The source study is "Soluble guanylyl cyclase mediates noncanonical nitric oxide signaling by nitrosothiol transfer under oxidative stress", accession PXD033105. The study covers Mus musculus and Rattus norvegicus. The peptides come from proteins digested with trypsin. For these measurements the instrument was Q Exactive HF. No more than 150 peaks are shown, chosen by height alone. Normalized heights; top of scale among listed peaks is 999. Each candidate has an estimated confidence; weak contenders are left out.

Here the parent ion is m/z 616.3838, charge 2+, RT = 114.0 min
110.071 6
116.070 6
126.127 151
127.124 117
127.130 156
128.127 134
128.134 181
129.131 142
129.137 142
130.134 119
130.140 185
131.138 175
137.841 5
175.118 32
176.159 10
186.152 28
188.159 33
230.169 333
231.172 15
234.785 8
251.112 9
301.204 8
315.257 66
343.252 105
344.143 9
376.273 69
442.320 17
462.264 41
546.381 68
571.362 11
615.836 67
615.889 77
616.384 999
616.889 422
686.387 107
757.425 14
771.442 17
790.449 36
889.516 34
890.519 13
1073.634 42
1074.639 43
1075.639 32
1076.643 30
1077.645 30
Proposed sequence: [+229.1629]-IVEDAVK[+229.1629]
Confidence: 0.98
Modified residues: a TMT 6/10/11-plex tag on the N-terminus and a TMT 6/10/11-plex tag on K7 | Elemental formula: C50[13C]8H100N10[15N]2O16 | Monoisotopic mass: 1230.7589 Da | Mass error: -4.8 ppm | Bonds covered: 6 of 6 | Order not shown by the fragments: none
Peaks accounted for:
reporter ion: 126.127
reporter ion: 127.124
reporter ion: 127.130
reporter ion: 128.127
reporter ion: 128.134
reporter ion: 129.131
reporter ion: 129.137
reporter ion: 130.134
reporter ion: 130.140
reporter ion: 131.138
tag ion: 230.169
tag ion+i: 231.172
a(1): 315.257
b(1): 343.252
internal VED: 344.143
y(1): 376.273
b(2): 442.320
y(3): 546.381
b(3): 571.362
prec(2+): 616.384
prec(2+)+i: 616.889
b(4): 686.387
b(5): 757.425
y(5): 790.449
y(6): 889.516
y(6)+i: 890.519